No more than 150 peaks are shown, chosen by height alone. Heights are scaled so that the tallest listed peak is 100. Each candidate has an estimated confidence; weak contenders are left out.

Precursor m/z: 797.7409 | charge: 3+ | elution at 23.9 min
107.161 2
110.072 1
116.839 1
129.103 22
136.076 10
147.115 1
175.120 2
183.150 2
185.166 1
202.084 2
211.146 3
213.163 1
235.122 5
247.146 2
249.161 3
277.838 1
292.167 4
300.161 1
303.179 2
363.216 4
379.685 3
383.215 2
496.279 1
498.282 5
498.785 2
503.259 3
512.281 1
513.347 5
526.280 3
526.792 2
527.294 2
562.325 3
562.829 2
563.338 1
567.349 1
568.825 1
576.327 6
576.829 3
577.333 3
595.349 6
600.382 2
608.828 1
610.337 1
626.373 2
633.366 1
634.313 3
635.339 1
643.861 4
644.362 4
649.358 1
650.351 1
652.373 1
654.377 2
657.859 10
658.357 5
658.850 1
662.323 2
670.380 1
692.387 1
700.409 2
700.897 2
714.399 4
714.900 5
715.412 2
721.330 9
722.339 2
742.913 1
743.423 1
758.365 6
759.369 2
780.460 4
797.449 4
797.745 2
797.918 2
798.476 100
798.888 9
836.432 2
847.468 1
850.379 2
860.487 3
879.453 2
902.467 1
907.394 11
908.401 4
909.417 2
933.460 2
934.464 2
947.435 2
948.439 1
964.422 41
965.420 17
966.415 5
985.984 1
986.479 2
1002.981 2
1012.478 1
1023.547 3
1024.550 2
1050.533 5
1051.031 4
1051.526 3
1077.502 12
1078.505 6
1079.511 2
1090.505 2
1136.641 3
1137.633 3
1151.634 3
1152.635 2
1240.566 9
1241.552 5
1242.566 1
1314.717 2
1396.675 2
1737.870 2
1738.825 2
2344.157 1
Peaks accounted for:
- 110.072: imm(H)
- 136.076: imm(Y)
- 175.120: y(1)
- 183.150: int(PI-CO)
- 211.146: int(PI)
- 235.122: int(PH)
- 292.167: b(2)
- 303.179: y(3)
- 363.216: int(PHK)
- 498.282: b(8)^2
- 498.785: b(8)^2 iso1
- 503.259: y(5)
- 526.280: b(4)
- 526.792: b(9)^2
- 527.294: b(9)^2 iso1
- 576.327: b(10)^2
- 576.829: b(10)^2 iso1
- 577.333: b(10)^2 iso2
- 654.377: b(5)
- 657.859: b(11)^2
- 658.357: b(11)^2 iso1
- 714.399: b(12)^2
- 714.900: b(12)^2 iso1
- 721.330: y(7)
- 722.339: y(7) iso1
- 742.913: b(13)^2
- 797.745: p^3
- 850.379: y(8)
- 879.453: b(16)^2
- 907.394: y(9)
- 908.401: y(9) iso1
- 933.460: y(18)^2
- 964.422: y(10)
- 965.420: y(10) iso1
- 966.415: y(10) iso2
- 1050.533: y(20)^2
- 1051.031: y(20)^2 iso1
- 1051.526: y(20)^2 iso2
- 1077.502: y(11)
- 1078.505: y(11) iso1
- 1079.511: y(11) iso2
- 1151.634: b(10)
- 1152.635: b(10) iso1
- 1240.566: y(12)
- 1314.717: b(11)
- 1396.675: y(14)
Assignment: KYPHKPIMGVYLGGESMAEGAR (prob. 99%)
Modified residues: none
Elemental formula: C106H167N29O30S2
Theoretical neutral mass: 2390.1875 Da
Explained intensity: 47%
From protein: Acetyltransferase (SAMN02745219_01243, A0A1M6ELP2)
Protein positions: 373-394
Neutral mass: 2390.201 Da

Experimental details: The sample was prepared from Desulfofundulus sp. TPOSR. Conditions of this sample: strain: TPOSR (DSM 110707); genome: GCF_011393055.1; material: cells; treatment: lactate (20 mM) as electron donor; time: mid-exponential phase. Digestion protease: trypsin. The spectra come from Orbitrap Exploris 480, and fragmentation was by HCD.